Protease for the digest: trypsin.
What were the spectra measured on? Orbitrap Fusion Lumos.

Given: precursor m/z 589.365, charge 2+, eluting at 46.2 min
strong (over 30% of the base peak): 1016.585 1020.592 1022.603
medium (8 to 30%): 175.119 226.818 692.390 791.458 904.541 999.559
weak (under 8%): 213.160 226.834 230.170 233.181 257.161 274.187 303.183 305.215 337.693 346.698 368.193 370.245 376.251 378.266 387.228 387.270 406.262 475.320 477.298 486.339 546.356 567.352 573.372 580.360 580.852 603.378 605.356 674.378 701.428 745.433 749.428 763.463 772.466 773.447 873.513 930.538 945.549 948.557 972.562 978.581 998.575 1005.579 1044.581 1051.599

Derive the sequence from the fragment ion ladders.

Precursor (2+) at m/z 589.365: neutral mass 1176.715 Da.

The y ladder begins at 19.018 (water plus a proton) and is read from the C-terminus:
y1 175.119: +156.101 = R
y2 274.187: +99.068 = V
y3 387.270: +113.083 = L/I
y4 486.339: +99.069 = V
y5 573.372: +87.033 = S
y6 701.428: +128.056 = Q
y7 772.466: +71.038 = A
Remainder from the last y ion to MH+: 405.26 = T with the terminal +304.21

b ladder from the N-terminus, baseline proton = 1.007:
b1 406.262: +405.255 = T with the terminal +304.21
b2 477.298: +71.036 = A
b3 605.356: +128.058 = Q
b4 692.390: +87.034 = S
b5 791.458: +99.068 = V
b6 904.541: +113.083 = L/I
Last b ion to whole peptide (MH+, less water): 255.17 = a gap (could be R + V, in either order)

The matched sequence, (+304.21)-TAQSVLVR, has a theoretical mass of 1176.715 Da. Caveat: nothing in these steps tells L from I.

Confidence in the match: 99%
Explained peaks:
* 175.119 = y1
* 257.161 = y2-NH3
* 274.187 = y2
* 305.215 = tag ion
* 370.245 = y3-NH3
* 378.266 = a1
* 387.270 = y3
* 406.262 = b1
* 477.298 = b2
* 486.339 = y4
* 573.372 = y5
* 580.360 = parent-H2O²⁺
* 580.852 = parent-NH3²⁺
* 605.356 = b3
* 674.378 = b4-H2O
* 692.390 = b4
* 701.428 = y6
* 763.463 = a5
* 772.466 = y7
* 773.447 = b5-H2O
* 791.458 = b5
* 904.541 = b6